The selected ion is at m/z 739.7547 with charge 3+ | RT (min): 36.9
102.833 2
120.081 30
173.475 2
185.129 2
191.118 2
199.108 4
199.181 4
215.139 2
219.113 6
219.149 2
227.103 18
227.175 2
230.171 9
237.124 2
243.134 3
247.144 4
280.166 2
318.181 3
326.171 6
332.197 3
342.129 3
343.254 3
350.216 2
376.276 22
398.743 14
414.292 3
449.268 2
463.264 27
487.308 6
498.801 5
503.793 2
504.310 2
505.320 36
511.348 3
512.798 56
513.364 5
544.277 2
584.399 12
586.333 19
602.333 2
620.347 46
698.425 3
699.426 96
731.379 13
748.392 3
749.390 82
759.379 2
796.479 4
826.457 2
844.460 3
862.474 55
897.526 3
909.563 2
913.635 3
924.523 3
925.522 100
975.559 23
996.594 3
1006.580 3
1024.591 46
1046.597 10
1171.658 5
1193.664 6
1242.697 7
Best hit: [TMT6plex]-LAVADPEVFALIEDEK[TMT6plex] 99%
Molecular formula: C96[13C]8H167N19[15N]2O31; Precursor mass error: +3.5 ppm; Bond coverage: 15 of 15; Organism: Chlamydomonas reinhardtii; Neutral mass: 2216.242 Da; Order taken from the database: none
Peaks accounted for:
ion	m/z
immonium F	120.081
internal AL	185.129
internal FA-CO	191.118
internal PE-CO	199.108
internal LI-CO	199.181
internal IE-CO	215.139
internal FA	219.113
internal VF-CO	219.149
internal PE	227.103
internal LI	227.175
whole tag	230.171
internal IE	243.134
internal VF	247.144
internal VFA	318.181
internal PEV	326.171
internal FAL	332.197
internal DPE	342.129
b1	343.254
y1	376.276
b2	414.292
y2-H2O	487.308
y2	505.320
b3	513.364
internal PEVFA	544.277
b4	584.399
y3-H2O	602.333
y3	620.347
b5	699.426
y4-H2O	731.379
y4	749.390
b6	796.479
y5-H2O	844.460
y5	862.474
a7	897.526
b7	925.522
y6	975.559
a8	996.594
b8-H2O	1006.580
b8	1024.591
y7	1046.597
b9	1171.658
y8	1193.664
b10	1242.697

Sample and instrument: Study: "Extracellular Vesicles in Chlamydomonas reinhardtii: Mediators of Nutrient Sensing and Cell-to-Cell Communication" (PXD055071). The specimen is from Chlamydomonas reinhardtii. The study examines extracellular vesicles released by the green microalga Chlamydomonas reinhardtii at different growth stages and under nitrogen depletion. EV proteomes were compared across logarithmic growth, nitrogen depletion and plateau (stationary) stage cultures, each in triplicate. Digestion was done with trypsin. Spectra were recorded on Orbitrap Fusion using HCD fragmentation.